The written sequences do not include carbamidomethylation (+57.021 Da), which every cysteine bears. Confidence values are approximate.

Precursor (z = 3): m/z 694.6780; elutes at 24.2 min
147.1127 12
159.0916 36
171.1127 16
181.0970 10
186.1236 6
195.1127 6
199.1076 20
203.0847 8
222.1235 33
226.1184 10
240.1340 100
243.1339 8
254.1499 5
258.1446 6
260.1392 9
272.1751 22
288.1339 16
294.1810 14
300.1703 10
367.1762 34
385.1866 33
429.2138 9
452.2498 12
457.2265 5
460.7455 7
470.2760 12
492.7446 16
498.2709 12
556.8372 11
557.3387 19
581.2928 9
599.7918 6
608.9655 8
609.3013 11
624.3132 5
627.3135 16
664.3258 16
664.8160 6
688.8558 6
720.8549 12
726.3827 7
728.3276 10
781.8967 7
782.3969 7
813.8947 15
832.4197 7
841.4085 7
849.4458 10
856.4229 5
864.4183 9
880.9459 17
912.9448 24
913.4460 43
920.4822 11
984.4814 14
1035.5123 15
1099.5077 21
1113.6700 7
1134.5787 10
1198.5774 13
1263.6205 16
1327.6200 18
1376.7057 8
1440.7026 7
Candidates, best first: {"EKPTWIEVDAGKM[+15.9949]EGTFK": "99%"}
PTMs: oxidation on M13 | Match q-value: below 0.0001 | Protein: Small ribosomal subunit protein uS4 (rpsD, B6EPU8) | Location: 166-183 | Precursor neutral mass: 2081.012 Da
Fragment ions: y1 at 147.1127, immonium W at 159.0916, PT-CO internal at 171.1127, PT-H2O internal at 181.0970, GK internal at 186.1236, PT internal at 199.1076, b2-H2O at 240.1340, IE internal at 243.1339, b2 at 258.1446, TW-CO internal at 260.1392, WI-CO internal at 272.1751, TW internal at 288.1339, y2 at 294.1810, WI internal at 300.1703, PTW-H2O internal at 367.1762, PTW internal at 385.1866, WIE internal at 429.2138, y4 at 452.2498, y8^2 at 457.2265, y9-CH4SO^2 at 460.7455, y9^2 at 492.7446, PTWI internal at 498.2709, y5 at 581.2928, y11^2 at 599.7918, y16^3 at 608.9655, y16^3+i at 609.3013, b5-H2O at 624.3132, PTWIE internal at 627.3135, y6-CH4SO at 664.3258, y13-CH4SO^2 at 688.8558, y13^2 at 720.8549, PTWIEV internal at 726.3827, y6 at 728.3276, y14-CH4SO^2 at 781.8967, y14-CH4SO^2+i at 782.3969, y14^2 at 813.8947, y15-CH4SO^2 at 832.4197, y8-CH4SO at 849.4458, y7 at 856.4229, y15^2 at 864.4183, y16-CH4SO^2 at 880.9459, y16^2 at 912.9448, y8 at 913.4460, y9-CH4SO at 920.4822, y9 at 984.4814, y10-CH4SO at 1035.5123, y10 at 1099.5077, y11-CH4SO at 1134.5787, y11 at 1198.5774, y12-CH4SO at 1263.6205, y12 at 1327.6200, y13-CH4SO at 1376.7057, y13 at 1440.7026

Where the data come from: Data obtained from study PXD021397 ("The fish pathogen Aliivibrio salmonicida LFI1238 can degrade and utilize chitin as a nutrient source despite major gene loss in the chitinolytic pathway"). Organism of origin: Aliivibrio salmonicida LFI1238. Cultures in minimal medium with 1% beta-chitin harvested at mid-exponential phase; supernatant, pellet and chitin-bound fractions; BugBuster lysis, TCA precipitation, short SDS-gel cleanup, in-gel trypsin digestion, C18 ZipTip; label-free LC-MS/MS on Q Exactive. Experimental condition: strain: LFI1238; medium: minimal medium with 1% beta-chitin as sole carbon source; time: mid-exponential phase. Proteins were digested with trypsin. Acquisition: HCD on Q Exactive.